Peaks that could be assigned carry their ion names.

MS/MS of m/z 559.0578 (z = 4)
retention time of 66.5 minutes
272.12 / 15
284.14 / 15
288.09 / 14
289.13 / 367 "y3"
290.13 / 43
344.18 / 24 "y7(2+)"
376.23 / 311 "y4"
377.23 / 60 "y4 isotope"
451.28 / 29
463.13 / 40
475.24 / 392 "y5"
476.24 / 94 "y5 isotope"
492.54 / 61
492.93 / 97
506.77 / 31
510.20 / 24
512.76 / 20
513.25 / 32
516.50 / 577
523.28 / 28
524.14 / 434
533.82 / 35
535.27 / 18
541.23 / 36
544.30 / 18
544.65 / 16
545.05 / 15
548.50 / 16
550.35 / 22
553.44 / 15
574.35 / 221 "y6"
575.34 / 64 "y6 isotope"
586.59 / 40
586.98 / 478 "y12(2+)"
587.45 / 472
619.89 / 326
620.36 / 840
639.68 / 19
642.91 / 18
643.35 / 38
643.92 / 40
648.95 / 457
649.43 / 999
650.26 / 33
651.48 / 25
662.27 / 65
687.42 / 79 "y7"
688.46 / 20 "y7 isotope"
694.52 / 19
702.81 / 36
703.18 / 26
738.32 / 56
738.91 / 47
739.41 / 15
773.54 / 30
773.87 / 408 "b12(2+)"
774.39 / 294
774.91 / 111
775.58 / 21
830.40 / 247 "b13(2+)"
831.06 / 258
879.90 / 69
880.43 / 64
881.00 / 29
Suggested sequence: [TMTpro]-ESTGRPELTEAAIVVSGGR (secure, 99%)
Calculated mass: 2232.2035 Da | Error: -0.6 ppm | Intensity explained: 31% | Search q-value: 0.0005 | Residues whose order the peaks leave open: E1-E7, L8-A12, G17-R19

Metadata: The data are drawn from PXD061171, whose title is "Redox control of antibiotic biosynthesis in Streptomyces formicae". Organism(s): Streptomyces formicae. Digestion: trypsin. MS2 spectra: CID, acquired on Orbitrap Eclipse. Fragment tolerance: 0.5 m/z.